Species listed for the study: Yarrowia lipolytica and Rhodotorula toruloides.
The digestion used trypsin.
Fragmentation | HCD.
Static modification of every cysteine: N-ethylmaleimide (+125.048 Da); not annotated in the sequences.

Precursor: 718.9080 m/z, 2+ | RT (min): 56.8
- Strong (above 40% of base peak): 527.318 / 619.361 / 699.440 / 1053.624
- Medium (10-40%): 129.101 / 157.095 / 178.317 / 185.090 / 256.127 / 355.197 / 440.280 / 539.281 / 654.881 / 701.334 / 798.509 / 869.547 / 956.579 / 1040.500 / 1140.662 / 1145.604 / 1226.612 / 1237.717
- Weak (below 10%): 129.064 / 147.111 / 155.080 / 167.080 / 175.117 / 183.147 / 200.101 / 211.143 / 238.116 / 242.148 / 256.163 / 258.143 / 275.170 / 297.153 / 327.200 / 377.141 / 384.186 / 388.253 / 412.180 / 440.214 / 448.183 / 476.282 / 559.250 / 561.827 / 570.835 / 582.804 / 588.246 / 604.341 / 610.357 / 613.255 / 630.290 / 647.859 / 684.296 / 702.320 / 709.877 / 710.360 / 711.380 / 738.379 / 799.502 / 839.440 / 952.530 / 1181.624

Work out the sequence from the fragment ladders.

Converting the precursor at m/z 718.9080 (2+) to neutral mass gives 1435.801 Da.

y-ion series, C-terminus onward, starting at 19.018 (water plus a proton):
y1 147.111: +128.093 = K
y2 275.170: +128.059 = Q
y3 388.253: +113.083 = L/I
y(n) 699.440: +311.187 = unidentified residues
y(n) 798.509: +99.069 = V
y(n) 869.547: +71.038 = A
y(n) 956.579: +87.032 = S
y(n) 1053.624: +97.045 = P
y(n) 1140.662: +87.038 = S
y(n) 1237.717: +97.055 = P
Subtract the last y ion from the whole peptide (MH+): 199.09 = a gap consistent with A + Q

With a proton (1.007) as the starting point, the b ladder from the N-terminus reads:
b(n) 129.064: +128.057 = a gap consistent with Q, or A + G
b(n) 200.101: +71.037 = A
b(n) 297.153: +97.052 = P
b(n) 384.186: +87.033 = S
b(n) 738.379: +354.193 = unidentified residues

From these steps alone: <128.057>APSPSAV<311.187>LQK. I and L are not distinguished.

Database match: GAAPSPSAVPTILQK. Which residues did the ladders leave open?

128.057 Da is GA, whose residues add up to 128.059.
311.187 Da is PTI, whose residues add up to 311.185.
Whole peptide: calculated 1435.803 Da, measured 1435.801.

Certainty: very high
Fragment matches: {"y1": 147.11, "y2": 275.17, "y3": 388.25, "y6": 699.44, "y7": 798.51, "y8": 869.55, "y9": 956.58, "y10": 1053.62, "y10 2+": 527.32, "y11": 1140.66, "y11 2+": 570.84, "y12": 1237.72, "y12 2+": 619.36, "y13 2+": 654.88, "b2": 129.06, "b3": 200.10, "b4": 297.15, "b5": 384.19, "b9": 738.38, "y1-H2O": 129.10, "y2-NH3": 258.14, "y11-H2O 2+": 561.83, "y12-H2O 2+": 610.36, "internal PS-CO": 157.10, "internal PS-H2O": 167.08, "internal PS": 185.09, "internal APS-H2O": 238.12, "internal LQ": 242.15, "internal APS": 256.13, "internal PSAV": 355.20, "internal PSPSA": 440.21, "internal PSPSAV": 539.28}